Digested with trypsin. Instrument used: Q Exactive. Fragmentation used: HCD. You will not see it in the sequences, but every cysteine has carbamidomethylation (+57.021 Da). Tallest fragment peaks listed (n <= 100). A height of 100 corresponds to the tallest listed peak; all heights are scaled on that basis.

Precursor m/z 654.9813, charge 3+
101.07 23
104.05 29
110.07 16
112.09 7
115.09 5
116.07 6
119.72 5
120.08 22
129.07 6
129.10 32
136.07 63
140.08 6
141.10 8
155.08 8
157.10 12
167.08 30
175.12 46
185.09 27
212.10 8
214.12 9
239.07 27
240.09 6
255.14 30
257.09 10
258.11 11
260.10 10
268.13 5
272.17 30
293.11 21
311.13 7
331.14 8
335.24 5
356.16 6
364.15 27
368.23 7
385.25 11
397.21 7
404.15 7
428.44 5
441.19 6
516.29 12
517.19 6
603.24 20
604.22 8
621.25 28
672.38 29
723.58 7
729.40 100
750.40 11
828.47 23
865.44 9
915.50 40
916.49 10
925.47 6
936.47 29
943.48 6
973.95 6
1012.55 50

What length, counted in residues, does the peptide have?
Peptide length = 18 residues.

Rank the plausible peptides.
QEYEAMQAPSVGGVMLPR
Estimated probability: 99%

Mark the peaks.
175.12 = y1; 272.17 = y2; 385.25 = y3; 516.29 = y4; 672.38 = y6; 729.40 = y7; 828.47 = y8; 915.50 = y9; 1012.55 = y10; 258.11 = b2; 621.25 = b5; 255.14 = y2-NH3; 368.23 = y3-NH3; 240.09 = b2-H2O; 404.15 = b3-NH3; 603.24 = b5-H2O; 604.22 = b5-NH3; 101.07 = a1; 129.10 = int(VG-CO); 157.10 = int(VG); 167.08 = int(PS-H2O); 185.09 = int(PS); 214.12 = int(VGG); 260.10 = int(MQ); 293.11 = int(EY); 331.14 = int(AMQ); 364.15 = int(YEA); 104.05 = imm. M; 112.09 = imm. R-NH3; 136.07 = imm. Y

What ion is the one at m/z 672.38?
The ion observed at m/z 672.38 is y6. It represents the last 6 residues (GVMLPR), charge 1+.

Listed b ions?
b2 and b5.

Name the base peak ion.
m/z 729.40 is identified as y7, representing the last 7 residues (GGVMLPR), charge 1+.

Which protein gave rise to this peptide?
Translation initiation factor IF-2 (infB, Q8CJQ8), residues 416 to 433.